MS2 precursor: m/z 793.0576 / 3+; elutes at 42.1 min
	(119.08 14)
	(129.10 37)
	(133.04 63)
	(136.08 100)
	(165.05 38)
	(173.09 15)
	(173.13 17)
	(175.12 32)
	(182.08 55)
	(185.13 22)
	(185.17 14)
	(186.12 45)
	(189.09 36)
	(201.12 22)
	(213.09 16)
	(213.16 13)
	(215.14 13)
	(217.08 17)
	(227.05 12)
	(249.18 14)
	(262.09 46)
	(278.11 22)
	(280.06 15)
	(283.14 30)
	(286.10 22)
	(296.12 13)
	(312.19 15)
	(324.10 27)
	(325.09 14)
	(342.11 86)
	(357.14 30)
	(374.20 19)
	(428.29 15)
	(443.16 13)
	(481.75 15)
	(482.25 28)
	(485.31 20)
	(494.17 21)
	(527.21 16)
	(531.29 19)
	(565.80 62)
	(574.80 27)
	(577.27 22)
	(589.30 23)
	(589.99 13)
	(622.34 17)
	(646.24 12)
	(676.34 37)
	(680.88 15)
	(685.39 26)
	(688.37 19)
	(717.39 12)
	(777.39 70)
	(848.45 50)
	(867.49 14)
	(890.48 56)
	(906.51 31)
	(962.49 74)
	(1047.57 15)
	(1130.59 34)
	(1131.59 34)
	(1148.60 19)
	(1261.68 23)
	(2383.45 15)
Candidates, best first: {"STGKPTLYNVSLVLSDTASTC[+57.0215]Y": "confident, 99%"}
Modified residues: carbamidomethylation on C21
Chemical formula: C103H165N25O37S
Precursor error: -0.4 ppm
Neutral mass: 2376.151 Da
Stretches of unproven order: S1-T2, G3-K4, P5-L7, L14-S19
Interpreted peaks:
	(119.08 14) <?>
	(129.10 37) <?>
	(133.04 63) <imm. C(cam)>
	(136.08 100) <imm. Y>
	(165.05 38) <?>
	(173.09 15) <?>
	(173.13 17) <?>
	(175.12 32) <?>
	(182.08 55) <y1>
	(185.13 22) <?>
	(185.17 14) <?>
	(186.12 45) <?>
	(189.09 36) <b2>
	(201.12 22) <?>
	(213.09 16) <?>
	(213.16 13) <?>
	(215.14 13) <?>
	(217.08 17) <?>
	(227.05 12) <?>
	(249.18 14) <?>
	(262.09 46) <?>
	(278.11 22) <?>
	(280.06 15) <?>
	(283.14 30) <?>
	(286.10 22) <?>
	(296.12 13) <?>
	(312.19 15) <int(PTL)>
	(324.10 27) <y2-H2O>
	(325.09 14) <?>
	(342.11 86) <y2>
	(357.14 30) <?>
	(374.20 19) <b4>
	(428.29 15) <?>
	(443.16 13) <y3>
	(481.75 15) <b9^2>
	(482.25 28) <?>
	(485.31 20) <?>
	(494.17 21) <?>
	(527.21 16) <?>
	(531.29 19) <b10^2>
	(565.80 62) <b11-H2O^2>
	(574.80 27) <b11^2>
	(577.27 22) <?>
	(589.30 23) <int(PTLYN)>
	(589.99 13) <?>
	(622.34 17) <b12-H2O^2>
	(646.24 12) <?>
	(676.34 37) <?>
	(680.88 15) <b13^2>
	(685.39 26) <b7>
	(688.37 19) <int(PTLYNV)>
	(717.39 12) <?>
	(777.39 70) <?>
	(848.45 50) <b8>
	(867.49 14) <?>
	(890.48 56) <?>
	(906.51 31) <?>
	(962.49 74) <b9>
	(1047.57 15) <?>
	(1130.59 34) <b11-H2O>
	(1131.59 34) <b11-H2O iso1>
	(1148.60 19) <b11>
	(1261.68 23) <b12>
	(2383.45 15) <?>
Looks chimeric with: KVVTPLSPPTNLHLEANPDTGVLTVSWER (4+, m/z 793.43): y1 at 175.12 | b4 at 428.29 | y4 at 577.27 | y5 at 676.34 | y6 at 777.39 | y7 at 890.48

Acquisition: Digestion was done with trypsin. Recorded on Q Exactive.